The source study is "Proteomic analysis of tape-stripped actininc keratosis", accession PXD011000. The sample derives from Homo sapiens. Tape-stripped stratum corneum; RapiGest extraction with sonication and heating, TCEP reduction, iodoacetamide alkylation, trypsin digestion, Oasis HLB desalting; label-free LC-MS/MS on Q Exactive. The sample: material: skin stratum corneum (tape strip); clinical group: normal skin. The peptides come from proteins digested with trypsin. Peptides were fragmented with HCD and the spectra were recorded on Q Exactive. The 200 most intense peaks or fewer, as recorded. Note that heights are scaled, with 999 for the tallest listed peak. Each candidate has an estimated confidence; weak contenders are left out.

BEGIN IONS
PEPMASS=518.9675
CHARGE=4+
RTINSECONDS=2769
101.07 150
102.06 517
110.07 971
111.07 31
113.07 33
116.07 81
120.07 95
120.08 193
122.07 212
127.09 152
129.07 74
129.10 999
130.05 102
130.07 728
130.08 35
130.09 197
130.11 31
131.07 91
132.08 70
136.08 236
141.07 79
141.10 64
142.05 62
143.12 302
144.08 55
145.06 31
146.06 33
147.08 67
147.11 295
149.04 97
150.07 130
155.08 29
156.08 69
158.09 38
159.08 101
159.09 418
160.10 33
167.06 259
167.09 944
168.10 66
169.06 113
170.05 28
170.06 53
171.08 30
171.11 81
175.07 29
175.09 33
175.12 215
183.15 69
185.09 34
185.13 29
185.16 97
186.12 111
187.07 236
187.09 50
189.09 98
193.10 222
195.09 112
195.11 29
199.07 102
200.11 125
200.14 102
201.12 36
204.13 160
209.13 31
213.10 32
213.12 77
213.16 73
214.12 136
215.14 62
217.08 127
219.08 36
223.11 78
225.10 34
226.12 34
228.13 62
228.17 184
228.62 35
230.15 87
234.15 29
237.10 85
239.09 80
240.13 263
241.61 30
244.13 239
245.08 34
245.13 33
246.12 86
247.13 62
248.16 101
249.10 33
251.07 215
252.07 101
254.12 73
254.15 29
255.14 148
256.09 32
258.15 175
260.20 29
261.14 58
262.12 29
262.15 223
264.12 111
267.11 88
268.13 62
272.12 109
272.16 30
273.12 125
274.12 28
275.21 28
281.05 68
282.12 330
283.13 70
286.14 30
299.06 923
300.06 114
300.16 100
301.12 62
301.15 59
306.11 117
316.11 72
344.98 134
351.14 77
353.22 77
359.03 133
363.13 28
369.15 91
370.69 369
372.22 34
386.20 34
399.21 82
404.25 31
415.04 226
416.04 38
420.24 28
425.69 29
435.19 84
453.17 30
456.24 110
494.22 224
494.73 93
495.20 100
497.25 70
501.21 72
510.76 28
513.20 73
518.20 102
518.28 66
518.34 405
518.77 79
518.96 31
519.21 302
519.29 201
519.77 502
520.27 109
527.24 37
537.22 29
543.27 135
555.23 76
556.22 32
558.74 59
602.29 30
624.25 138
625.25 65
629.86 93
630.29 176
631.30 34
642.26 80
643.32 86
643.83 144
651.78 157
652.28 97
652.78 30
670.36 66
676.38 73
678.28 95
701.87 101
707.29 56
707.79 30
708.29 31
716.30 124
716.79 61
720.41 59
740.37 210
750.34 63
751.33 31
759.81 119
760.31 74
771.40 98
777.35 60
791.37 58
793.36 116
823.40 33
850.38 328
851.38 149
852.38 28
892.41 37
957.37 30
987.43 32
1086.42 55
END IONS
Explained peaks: 175.12 y1, 262.15 y2, 399.21 y3, 200.11 y3++, 456.24 y4, 228.62 y4++, 543.27 y5, 630.29 y6, 793.36 y7, 850.38 y8, 425.69 y8++, 987.43 y9, 494.22 y9++, 558.74 y10++, 651.78 y12++, 716.30 y13++, 759.81 y14++, 195.09 b1, 282.12 b2, 369.15 b3, 555.23 b4, 642.26 b5, 957.37 b8, 1086.42 b9, 158.09 y1-NH3, 707.29 y13-H2O++, 351.14 b3-H2O, 537.22 b4-H2O, 624.25 b5-H2O, 167.09 a1, 254.12 a2, 527.24 a4, 518.96 parent++++, 453.17 internal GEEH, 102.06 E immonium, 110.07 H immonium, 136.08 Y immonium, 159.09 W immonium, 111.07 H immonium 13C, 160.10 W immonium 13C, 168.10 a1 13C, 283.13 b2 13C, 494.73 y9++ 13C, 625.25 b5-H2O 13C, 631.30 y6 13C, 652.28 y12++ 13C, 652.78 y12++ 13C2, 707.79 y13-H2O++ 13C, 708.29 y13-H2O++ 13C2, 760.31 y14++ 13C, 851.38 y8 13C, 852.38 y8 13C2
Candidate peptides: {"[Carbamidomethyl]-HSSWSEGEEHGYSSGHSR": "toss-up, 45%", "H[Carbamidomethyl]SSWSEGEEHGYSSGHSR": "toss-up, 40%"}
Source protein: Filaggrin-2 (FLG2, Q5D862)